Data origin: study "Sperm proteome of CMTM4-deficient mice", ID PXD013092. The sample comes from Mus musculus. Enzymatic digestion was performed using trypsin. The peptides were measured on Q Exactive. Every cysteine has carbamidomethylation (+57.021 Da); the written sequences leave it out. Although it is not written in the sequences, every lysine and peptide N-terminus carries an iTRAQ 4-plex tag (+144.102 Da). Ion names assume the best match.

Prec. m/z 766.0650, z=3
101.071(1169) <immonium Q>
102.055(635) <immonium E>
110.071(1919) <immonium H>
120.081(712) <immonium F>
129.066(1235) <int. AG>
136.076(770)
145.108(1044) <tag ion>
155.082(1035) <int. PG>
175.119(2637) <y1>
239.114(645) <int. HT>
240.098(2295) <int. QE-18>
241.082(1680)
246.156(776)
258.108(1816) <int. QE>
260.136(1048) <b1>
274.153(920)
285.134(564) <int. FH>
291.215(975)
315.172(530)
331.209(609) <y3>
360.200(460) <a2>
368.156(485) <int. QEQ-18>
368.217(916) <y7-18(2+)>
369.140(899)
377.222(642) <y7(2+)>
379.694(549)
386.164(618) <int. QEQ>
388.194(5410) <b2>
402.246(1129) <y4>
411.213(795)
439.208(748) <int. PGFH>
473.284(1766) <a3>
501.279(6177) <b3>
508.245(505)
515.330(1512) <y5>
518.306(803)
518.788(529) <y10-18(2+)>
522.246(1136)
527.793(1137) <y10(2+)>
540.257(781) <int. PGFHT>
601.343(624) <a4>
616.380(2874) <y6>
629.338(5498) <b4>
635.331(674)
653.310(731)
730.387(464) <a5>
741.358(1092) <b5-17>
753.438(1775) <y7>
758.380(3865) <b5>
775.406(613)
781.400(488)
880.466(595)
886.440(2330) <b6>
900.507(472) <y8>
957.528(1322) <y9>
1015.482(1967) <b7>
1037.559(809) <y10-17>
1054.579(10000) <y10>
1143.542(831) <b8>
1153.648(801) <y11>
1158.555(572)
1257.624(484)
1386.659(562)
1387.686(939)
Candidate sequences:
1. DQIQEQEQVPGFHTIAGVR [firm, 99%]
Calculated mass: 2295.1729 Da; Matched intensity: 82%; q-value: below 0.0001; Source protein: Cilia- and flagella-associated protein 57 (Cfap57, Q9D180); Taxon: Mus musculus; Precursor neutral mass: 2295.173 Da; Order taken from the database: G17-V18